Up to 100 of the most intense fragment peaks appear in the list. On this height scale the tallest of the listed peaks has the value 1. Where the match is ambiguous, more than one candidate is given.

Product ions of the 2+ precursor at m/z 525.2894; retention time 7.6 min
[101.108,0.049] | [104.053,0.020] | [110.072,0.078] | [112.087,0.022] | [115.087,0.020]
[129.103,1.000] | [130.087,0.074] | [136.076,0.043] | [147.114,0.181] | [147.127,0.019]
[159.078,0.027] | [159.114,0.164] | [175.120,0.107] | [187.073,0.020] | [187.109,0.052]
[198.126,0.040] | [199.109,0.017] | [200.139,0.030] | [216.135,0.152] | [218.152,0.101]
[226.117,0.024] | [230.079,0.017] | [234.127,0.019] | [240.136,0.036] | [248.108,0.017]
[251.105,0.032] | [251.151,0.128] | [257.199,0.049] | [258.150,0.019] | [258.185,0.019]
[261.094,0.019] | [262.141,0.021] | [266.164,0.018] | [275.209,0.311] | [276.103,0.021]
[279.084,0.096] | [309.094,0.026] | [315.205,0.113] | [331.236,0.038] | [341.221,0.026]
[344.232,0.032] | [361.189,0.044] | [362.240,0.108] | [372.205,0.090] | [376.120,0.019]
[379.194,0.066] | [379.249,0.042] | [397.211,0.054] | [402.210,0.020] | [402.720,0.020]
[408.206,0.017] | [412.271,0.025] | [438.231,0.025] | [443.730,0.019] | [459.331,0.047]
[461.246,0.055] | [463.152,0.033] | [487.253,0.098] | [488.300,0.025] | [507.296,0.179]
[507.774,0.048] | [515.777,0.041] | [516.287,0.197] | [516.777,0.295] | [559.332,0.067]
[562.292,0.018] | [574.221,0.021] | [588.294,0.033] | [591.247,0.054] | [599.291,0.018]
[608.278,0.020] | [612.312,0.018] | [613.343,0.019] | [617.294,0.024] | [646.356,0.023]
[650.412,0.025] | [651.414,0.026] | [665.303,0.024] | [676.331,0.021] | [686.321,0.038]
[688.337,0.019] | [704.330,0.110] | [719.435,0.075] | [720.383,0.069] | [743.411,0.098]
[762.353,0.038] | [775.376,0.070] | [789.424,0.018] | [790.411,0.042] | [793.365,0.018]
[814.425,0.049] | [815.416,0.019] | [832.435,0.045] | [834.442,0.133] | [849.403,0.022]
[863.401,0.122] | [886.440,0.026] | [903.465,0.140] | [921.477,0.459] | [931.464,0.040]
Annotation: 147.114 -> y1, 218.152 -> y2, 331.236 -> y3, 459.331 -> y4, 834.442 -> y7, 921.477 -> y8, 461.246 -> y8²⁺, 216.135 -> b2, 591.247 -> b5, 832.435 -> b7, 903.465 -> b8, 129.103 -> y1-H2O, 130.087 -> y1-NH3, 200.139 -> y2-H2O, 198.126 -> b2-H2O, 199.109 -> b2-NH3, 574.221 -> b5-NH3, 814.425 -> b7-H2O, 408.206 -> b7-NH3²⁺, 886.440 -> b8-NH3, 101.108 -> a1, 516.287 -> precursor-H2O²⁺, 516.777 -> precursor-NH3²⁺, 376.120 -> internal DME, 463.152 -> internal SDME, 104.053 -> immonium M
Best hit: KSDMEKLAK 0.99
PTMs: none
Precursor mass error: +5.3 ppm
Matched intensity: 48%
Backbone bonds with an ion: 6 of 8
Measured neutral mass: 1048.564 Da

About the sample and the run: Species in the dataset: Nitratidesulfovibrio vulgaris str. Hildenborough and Methanococcus maripaludis S2. Recorded for this sample: material: whole cells; medium: CCMA medium, anaerobic, 37 °C; time: stationary phase. The enzyme used for digestion was trypsin. Mass spectrometer: Orbitrap Exploris 480. Fragmentation method: HCD.